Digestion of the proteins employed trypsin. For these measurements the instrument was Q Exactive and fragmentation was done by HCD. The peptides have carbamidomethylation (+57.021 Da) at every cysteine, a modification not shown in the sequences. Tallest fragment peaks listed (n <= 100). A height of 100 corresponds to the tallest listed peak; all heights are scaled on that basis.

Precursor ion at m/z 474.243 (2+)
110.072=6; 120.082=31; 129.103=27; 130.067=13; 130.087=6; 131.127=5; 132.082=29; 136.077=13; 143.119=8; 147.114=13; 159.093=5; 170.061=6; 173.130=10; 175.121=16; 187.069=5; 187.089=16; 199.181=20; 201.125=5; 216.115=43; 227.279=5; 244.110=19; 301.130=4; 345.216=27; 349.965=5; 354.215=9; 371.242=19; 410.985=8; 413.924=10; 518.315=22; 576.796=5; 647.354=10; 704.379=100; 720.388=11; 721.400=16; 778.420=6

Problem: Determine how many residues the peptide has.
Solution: 8 residues.

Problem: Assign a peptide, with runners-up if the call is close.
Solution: {"GWGEFPVR": "very strong, 99%"}

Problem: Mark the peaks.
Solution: y1 175.121, y3 371.242, y4 518.315, y5 647.354, y6 704.379, b2 244.110, b3 301.130, y3-NH3 354.215, a2 216.115, immonium F 120.082, immonium W 159.093

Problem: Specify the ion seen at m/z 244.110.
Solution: That's b2 at m/z 244.110, in other words the first 2 residues (GW), charge 1+.

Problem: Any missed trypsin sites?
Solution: No missed sites.

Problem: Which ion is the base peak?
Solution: The ion y6 gives the peak at m/z 704.379; it corresponds to the last 6 residues (GEFPVR), charge 1+.

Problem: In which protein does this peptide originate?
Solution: YEATS domain-containing protein 2 (YEATS2, Q9ULM3), residues 281 to 288.